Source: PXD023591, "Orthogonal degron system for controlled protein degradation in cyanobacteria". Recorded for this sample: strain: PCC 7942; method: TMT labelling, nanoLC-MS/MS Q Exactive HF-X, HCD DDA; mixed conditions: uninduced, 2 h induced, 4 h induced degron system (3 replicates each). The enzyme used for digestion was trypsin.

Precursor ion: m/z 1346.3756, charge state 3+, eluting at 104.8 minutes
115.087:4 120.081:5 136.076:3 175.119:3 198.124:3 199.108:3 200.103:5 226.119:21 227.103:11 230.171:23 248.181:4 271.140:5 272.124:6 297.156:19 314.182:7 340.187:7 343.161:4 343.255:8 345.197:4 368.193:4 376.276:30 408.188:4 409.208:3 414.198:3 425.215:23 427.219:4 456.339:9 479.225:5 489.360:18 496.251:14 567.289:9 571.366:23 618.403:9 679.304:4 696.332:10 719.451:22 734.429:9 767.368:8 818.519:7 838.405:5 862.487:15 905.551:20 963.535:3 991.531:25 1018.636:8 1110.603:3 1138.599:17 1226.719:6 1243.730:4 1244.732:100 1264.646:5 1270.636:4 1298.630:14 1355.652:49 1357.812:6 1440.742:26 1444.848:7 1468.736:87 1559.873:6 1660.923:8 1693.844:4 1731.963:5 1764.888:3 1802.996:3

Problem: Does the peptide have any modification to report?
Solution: Yes, it has a TMT 6/10/11-plex tag on the N-terminus, carbamidomethylation on C8 and a TMT 6/10/11-plex tag on K33.

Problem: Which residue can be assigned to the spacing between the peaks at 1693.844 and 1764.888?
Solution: The distance between the peaks is 71.044, which fits the residue mass of alanine (A), 71.037.

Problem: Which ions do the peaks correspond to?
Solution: 376.28 y1 +K(tmt), 489.36 y2 +L, 618.40 y3 +E, 719.45 y4 +T, 818.52 y5 +V, 905.55 y6 +S, 1018.64 y7 +I, 1244.73 y9 +PE, 1357.81 y10 +I, 1444.85 y11 +S, 1559.87 y12 +D, 1660.92 y13 +T, 1731.96 y14 +A, 1803.00 y15 +A, 343.26 b1 +(tmt)-L, 456.34 b2 +I, 571.37 b3 +D, 734.43 b4 +Y, 862.49 b5 +Q, 991.53 b6 +E, 1138.60 b7 +F, 1298.63 b8 +C(cam), 1355.65 b9 +G, 1468.74 b10 +I, 1693.84 b12 +PQ, 1764.89 b13 +A, 1226.72 y9-H2O, 963.54 a6, 1110.60 a7, 1270.64 a8, 1440.74 a10, 198.12 int. PQ-CO, 199.11 int. PE-CO, 200.10 int. QA, 226.12 int. PQ, 227.10 int. PE, 271.14 int. AQA, 272.12 int. AAE, 297.16 int. PQA, 340.19 int. IPE, 343.16 int. AAEA, 425.22 int. PQAQ, 427.22 int. SIPE, 496.25 int. PQAQA, 567.29 int. PQAQAA, 120.08 immonium F, 136.08 immonium Y, 230.17 whole tag

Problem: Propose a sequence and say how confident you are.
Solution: (tmt)-LIDYQEFC(cam)GIPQAQAAEAAATDSIPEISVTELK(tmt)
Conf.: very strong, 99%